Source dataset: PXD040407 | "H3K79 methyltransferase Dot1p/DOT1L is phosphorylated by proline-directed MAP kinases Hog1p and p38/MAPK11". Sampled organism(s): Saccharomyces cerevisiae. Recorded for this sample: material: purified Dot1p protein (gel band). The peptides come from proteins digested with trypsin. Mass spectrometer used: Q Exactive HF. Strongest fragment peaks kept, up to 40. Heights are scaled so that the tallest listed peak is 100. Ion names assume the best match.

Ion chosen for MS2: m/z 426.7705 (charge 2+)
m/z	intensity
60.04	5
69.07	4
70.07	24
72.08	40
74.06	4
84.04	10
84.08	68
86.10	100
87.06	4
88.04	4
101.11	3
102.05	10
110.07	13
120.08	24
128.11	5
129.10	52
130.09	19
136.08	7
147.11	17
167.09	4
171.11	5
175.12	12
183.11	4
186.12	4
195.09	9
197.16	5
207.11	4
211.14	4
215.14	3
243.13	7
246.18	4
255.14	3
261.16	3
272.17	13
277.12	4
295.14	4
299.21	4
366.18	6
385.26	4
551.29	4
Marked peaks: 147.11 y1 +K, 246.18 y2 +V, 129.10 y1-H2O, 130.09 y1-NH3, 299.21 y3-H2O, 101.11 a1, 366.18 int. FFA, 72.08 imm V, 84.08 imm K-NH3, 86.10 imm L/I, 120.08 imm F
Ranked matches: {"KLFFAVK": "85%"}
Formula: C44H69N9O8
Calculated mass: 851.5269 Da
Precursor error: -0.5 ppm
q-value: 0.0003
Protein: Serine/threonine-protein kinase HAL5 (HAL5, P38970)
Species: Saccharomyces cerevisiae
Observed mass: 851.526 Da
Order taken from the database: K1-A5